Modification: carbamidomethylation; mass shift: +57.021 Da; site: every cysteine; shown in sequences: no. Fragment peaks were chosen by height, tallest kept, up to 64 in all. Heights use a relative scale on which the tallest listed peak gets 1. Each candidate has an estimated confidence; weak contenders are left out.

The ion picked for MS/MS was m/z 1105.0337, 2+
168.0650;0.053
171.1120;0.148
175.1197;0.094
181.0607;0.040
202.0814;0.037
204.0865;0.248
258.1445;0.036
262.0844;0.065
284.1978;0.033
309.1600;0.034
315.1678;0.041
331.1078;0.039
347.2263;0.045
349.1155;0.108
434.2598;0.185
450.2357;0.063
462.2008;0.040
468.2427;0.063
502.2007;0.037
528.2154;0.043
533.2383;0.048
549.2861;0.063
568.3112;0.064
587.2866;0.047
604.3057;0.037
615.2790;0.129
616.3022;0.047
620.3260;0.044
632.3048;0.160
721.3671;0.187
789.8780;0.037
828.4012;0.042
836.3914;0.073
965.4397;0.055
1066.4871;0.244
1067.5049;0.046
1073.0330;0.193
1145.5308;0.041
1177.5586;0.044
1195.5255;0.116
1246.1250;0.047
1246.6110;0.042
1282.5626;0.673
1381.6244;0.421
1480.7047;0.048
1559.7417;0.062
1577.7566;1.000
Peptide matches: {"VALSNM(ox)PVVSETEDTADSSLK": "99%"}
Chemical formula: C91H153N23O38S | Calculated mass: 2208.0468 Da | Precursor error: +2.8 ppm | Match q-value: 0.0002 | Protein: Aminopeptidase (DPMN_188354, A0A9D4DQQ9) | Location: 250-270 | Observed mass: 2208.053 Da
Matched peaks:
| m/z | ion |
|---|---|
| 171.1120 | b2 |
| 202.0814 | internal SN |
| 262.0844 | internal NM(ox) |
| 284.1978 | b3 |
| 315.1678 | internal LSN |
| 331.1078 | internal SNM(ox)-H2O |
| 347.2263 | y3 |
| 349.1155 | internal SNM(ox) |
| 434.2598 | y4 |
| 462.2008 | internal LSNM(ox) |
| 468.2427 | b5-NH3 |
| 549.2861 | y5 |
| 568.3112 | b6-CH4SO |
| 615.2790 | b6-NH3 |
| 620.3260 | y6 |
| 632.3048 | b6 |
| 721.3671 | y7 |
| 836.3914 | y8 |
| 965.4397 | y9 |
| 1066.4871 | y10 |
| 1073.0330 | precursor-CH4SO²⁺ |
| 1195.5255 | y11 |
| 1282.5626 | y12 |
| 1381.6244 | y13 |
| 1480.7047 | y14 |
| 1559.7417 | y15-H2O |
| 1577.7566 | y15 |

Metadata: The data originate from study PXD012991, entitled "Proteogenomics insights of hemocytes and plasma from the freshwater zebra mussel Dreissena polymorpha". Biological source: Dreissena polymorpha. The proteins were cleaved with trypsin. Recorded on Q Exactive.